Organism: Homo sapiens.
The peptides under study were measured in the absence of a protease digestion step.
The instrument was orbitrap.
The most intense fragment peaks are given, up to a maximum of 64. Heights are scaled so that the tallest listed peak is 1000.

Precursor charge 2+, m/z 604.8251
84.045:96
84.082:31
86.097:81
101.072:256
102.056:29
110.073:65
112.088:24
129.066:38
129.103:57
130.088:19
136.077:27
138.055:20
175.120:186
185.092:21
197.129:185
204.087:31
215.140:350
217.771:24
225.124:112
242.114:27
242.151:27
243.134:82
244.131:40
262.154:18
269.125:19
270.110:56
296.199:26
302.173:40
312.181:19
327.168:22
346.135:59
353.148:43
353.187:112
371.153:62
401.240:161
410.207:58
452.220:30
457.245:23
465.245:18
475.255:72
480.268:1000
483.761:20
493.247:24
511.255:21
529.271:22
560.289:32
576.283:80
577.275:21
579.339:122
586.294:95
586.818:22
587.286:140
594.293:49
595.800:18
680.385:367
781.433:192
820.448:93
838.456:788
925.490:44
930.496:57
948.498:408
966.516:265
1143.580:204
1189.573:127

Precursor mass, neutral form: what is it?
First m/z − 1.00728, then × 2: 1207.636 Da.

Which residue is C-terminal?
That is arginine (R).

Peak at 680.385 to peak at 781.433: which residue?
The gap equals 101.048 and corresponds to threonine (T), which has a residue mass of 101.048.

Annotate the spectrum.
y1 +R = 175.120; y2 +H = 312.181; y4 +PA = 480.268; y5 +V = 579.339; y6 +T = 680.385; y7 +T = 781.433; y8 +G = 838.456; y9 +Q = 966.516; y9 2+ = 483.761; b2 +EI = 243.134; y8-H2O = 820.448; y9-H2O = 948.498; b2-H2O = 225.124; b3-H2O = 353.187; b4-H2O = 410.207; b5-H2O = 511.255; a1 = 102.056; a2 = 215.140; int VP = 197.129; int IQ = 242.151; int TTV = 302.173; imm(E-H2O) = 84.045; imm(L/I) = 86.097; imm(Q) = 101.072; imm(H) = 110.073; imm(R-NH3) = 112.088

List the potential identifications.
EIQGTTVPAHR
Chance of being right: 0.99

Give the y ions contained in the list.
y1, y2, y4, y5, y6, y7, y8 and y9.

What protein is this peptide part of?
Rho-related BTB domain-containing protein 3 (RHOBTB3, O94955), residues 425 to 435.

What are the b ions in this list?
b2.

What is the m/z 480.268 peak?
The ion y4 accounts for m/z 480.268: the last 4 residues (PAHR), charge 1+.